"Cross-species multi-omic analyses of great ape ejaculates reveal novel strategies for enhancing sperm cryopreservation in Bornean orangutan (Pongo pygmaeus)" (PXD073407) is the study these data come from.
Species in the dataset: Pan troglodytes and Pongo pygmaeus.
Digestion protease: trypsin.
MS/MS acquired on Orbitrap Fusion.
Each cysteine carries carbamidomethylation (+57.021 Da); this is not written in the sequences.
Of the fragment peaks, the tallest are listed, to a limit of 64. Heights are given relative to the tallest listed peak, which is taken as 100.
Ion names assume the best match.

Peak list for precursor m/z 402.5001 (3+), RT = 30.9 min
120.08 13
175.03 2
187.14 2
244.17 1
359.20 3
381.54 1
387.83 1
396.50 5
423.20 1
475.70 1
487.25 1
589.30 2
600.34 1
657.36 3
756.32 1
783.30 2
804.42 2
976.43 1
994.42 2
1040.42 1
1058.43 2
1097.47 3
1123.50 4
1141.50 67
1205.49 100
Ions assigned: no ion series assigned
Possible identities: unidentified
Measured neutral mass: 1204.478 Da